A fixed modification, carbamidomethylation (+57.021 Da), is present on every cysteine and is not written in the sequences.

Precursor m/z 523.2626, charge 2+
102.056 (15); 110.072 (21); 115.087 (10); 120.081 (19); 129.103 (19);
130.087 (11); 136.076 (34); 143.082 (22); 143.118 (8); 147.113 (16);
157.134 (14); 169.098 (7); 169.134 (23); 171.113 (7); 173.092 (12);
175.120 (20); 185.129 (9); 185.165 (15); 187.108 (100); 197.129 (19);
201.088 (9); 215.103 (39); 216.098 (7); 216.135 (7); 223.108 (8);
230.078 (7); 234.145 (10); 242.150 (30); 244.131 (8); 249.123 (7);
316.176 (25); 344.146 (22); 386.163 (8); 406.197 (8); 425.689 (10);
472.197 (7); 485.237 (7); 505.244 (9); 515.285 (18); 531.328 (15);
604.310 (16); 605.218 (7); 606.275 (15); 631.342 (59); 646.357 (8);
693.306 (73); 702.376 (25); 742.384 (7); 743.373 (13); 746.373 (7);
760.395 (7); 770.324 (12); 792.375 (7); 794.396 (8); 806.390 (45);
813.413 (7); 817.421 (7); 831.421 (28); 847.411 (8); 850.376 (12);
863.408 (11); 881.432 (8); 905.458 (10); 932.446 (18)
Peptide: DVEAPSSNVK (0.90)
Formula: C43H72N12O18
Calculated mass: 1044.5088 Da
Precursor error: +1.8 ppm
Explained intensity: 35%
Cleavages seen: 4 of 9
From protein: NPC intracellular cholesterol transporter 1 (NPC1, A0A8V0XI63)
Position in protein: 170-179
Taxon: Gallus gallus
Neutral mass: 1044.511 Da
Order taken from the database: D1-V2, P5-V9
Fragment matches:
mz,ion
147.113,y1 +K
631.342,y6
316.176,y6++
702.376,y7 +A
831.421,y8 +E
215.103,b2 +DV
344.146,b3 +E
129.103,y1-H2O
130.087,y1-NH3
813.413,y8-H2O
187.108,a2
485.237,internal PSSNV
102.056,imm(E)

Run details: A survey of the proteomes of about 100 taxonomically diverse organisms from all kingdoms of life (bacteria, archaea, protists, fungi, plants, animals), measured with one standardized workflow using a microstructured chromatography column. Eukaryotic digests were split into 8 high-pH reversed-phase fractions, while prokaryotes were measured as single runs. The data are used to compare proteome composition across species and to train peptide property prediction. Sample conditions: organism: Gallus gallus; fraction: high-pH fraction 7. The proteins underwent trypsin digestion. Fragmentation was carried out by HCD, with Q Exactive as the instrument.